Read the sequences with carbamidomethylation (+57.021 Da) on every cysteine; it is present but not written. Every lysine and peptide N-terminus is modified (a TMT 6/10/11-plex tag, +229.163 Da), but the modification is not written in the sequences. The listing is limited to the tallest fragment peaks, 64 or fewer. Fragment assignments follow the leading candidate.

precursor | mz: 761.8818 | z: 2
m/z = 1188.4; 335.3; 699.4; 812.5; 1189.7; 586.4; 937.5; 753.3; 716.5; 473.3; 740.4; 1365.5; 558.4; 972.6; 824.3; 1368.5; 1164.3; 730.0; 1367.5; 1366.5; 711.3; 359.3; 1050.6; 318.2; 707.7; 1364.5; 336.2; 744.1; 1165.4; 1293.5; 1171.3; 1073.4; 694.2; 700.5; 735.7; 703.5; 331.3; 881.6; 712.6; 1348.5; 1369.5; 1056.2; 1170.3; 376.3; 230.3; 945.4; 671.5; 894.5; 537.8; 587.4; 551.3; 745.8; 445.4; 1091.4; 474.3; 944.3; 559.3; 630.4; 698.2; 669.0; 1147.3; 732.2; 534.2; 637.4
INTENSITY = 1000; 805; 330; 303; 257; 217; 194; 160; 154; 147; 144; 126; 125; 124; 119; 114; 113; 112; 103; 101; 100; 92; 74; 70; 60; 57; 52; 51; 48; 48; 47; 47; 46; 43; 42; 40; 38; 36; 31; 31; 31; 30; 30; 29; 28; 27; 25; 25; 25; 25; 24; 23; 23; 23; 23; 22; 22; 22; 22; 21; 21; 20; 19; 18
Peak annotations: [(318.2, "y2-NH3"), (331.3, "a1"), (335.3, "y2"), (359.3, "b1"), (445.4, "a2"), (473.3, "b2"), (474.3, "b2 13C"), (534.2, "y4-NH3"), (551.3, "y4"), (558.4, "a3"), (586.4, "b3"), (587.4, "b3 13C"), (671.5, "a4"), (694.2, "y5-NH3"), (699.4, "b4"), (700.5, "b4 13C"), (711.3, "y5"), (812.5, "b5"), (824.3, "y6"), (937.5, "y7"), (972.6, "b6"), (1050.6, "y8")]
Possible identities:
  ENILLCTDCR (confidence 0.99)
Formula: C59[13C]4H108N17[15N]O21S2 | Intensity explained: 47% | Cleavages seen: 7 of 9 | Species: Homo sapiens | Precursor neutral mass: 1521.749 Da | Order not shown by the fragments: T7-D8, C9-R10

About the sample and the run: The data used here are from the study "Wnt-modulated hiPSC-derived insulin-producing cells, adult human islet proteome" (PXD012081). The sample was prepared from Homo sapiens. Sample conditions: run type: fraction series; material: hiPSC-derived pancreatic endocrine cells and adult pancreatic islets (mixed in TMT pool); extract: basic pH reversed-phase peptide fraction. The proteins underwent trypsin digestion. For these measurements the instrument was Orbitrap Fusion and fragmentation was done by CID. Low-resolution MS/MS; allow 0.5 m/z on fragment masses.